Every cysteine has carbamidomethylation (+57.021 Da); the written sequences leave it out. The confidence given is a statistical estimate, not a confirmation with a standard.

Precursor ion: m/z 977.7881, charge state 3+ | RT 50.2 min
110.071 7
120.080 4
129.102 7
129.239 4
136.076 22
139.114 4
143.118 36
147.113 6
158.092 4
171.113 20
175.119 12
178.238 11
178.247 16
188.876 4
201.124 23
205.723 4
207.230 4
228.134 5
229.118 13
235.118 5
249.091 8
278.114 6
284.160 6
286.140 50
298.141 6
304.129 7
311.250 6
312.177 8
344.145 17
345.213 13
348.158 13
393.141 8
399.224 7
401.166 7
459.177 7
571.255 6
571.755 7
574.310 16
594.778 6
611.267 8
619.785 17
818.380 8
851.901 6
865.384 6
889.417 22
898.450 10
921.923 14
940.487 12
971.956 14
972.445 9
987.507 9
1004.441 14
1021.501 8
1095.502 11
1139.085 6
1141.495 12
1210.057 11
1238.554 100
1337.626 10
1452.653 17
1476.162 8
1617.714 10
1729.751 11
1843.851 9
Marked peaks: 110.071 -> imm. H; 136.076 -> imm. Y; 143.118 -> a2; 158.092 -> y1-NH3; 171.113 -> b2; 175.119 -> y1; 201.124 -> int ID-CO; 228.134 -> int IN; 229.118 -> int ID; 235.118 -> int PH; 249.091 -> int TM(ox); 278.114 -> int NY; 286.140 -> b3; 312.177 -> y2; 344.145 -> int DID; 348.158 -> int TM(ox)V; 393.141 -> int NYD; 399.224 -> b4; 571.255 -> y9++; 571.755 -> y9++ isotope; 574.310 -> y4; 611.267 -> b6-H2O; 619.785 -> y10++; 818.380 -> y6; 865.384 -> y14++; 889.417 -> y7; 921.923 -> y15++; 1004.441 -> y8; 1095.502 -> y18++; 1141.495 -> y9; 1238.554 -> y10; 1337.626 -> y11; 1452.653 -> y12; 1729.751 -> y14
Rank 1: GIDIDDITM(ox)VINYDVPHDAEDYVHR
Estimated probability: 0.99
Not ruled out: none
Molecular formula: C127H191N33O45S; Calculated monoisotopic mass: 2930.3393 Da; Precursor error: +1.1 ppm; Explained intensity: 70%; Backbone bonds with an ion: 16 of 24; Neutral mass: 2930.342 Da; Order not shown by the fragments: G1-I2, D5-I7, T8-V10, N12-Y13, E20-D21, Y22-V23

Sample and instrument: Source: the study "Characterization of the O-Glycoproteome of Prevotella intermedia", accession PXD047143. Source species: Prevotella intermedia ATCC 25611 = DSM 20706. Conditions of this sample: strain: ATCC 25611. Proteins were digested with trypsin. Which instrument and fragmentation? Orbitrap Fusion Lumos and HCD.